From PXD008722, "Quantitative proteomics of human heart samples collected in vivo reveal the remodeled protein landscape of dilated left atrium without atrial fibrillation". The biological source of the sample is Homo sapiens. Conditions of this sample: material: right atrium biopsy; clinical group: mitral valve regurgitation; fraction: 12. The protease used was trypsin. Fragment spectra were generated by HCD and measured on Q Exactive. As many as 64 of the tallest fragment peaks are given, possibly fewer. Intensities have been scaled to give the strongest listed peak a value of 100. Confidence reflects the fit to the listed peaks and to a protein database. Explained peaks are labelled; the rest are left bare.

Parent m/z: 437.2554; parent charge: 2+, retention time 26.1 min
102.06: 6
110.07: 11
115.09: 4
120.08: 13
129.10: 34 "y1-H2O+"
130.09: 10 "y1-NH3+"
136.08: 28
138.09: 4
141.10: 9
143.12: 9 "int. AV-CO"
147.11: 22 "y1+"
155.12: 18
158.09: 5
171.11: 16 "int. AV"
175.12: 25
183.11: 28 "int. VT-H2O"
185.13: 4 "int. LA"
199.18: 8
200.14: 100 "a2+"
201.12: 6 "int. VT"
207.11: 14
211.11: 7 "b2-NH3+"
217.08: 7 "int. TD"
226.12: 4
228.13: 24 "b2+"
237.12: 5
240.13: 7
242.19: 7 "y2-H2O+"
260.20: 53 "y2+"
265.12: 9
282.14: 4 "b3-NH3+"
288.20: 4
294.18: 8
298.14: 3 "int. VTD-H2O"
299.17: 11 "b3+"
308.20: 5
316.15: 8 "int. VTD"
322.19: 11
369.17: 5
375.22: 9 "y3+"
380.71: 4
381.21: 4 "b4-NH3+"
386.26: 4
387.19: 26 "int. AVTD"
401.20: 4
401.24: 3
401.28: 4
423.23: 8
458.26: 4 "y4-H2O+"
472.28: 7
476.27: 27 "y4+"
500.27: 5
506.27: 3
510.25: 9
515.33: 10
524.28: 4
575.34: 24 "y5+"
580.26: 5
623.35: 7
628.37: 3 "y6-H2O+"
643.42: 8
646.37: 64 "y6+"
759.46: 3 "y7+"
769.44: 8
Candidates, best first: {"NLAVTDIK": "almost certain, 99%"}
Modified residues: none | Chemical formula: C38H68N10O13 | Calculated monoisotopic mass: 872.4967 Da | Intensity explained: 64% | Backbone bonds with an ion: 7 of 7 | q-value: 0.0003 | Species: Homo sapiens | Observed mass: 872.496 Da | Order not fixed by the main ion series: none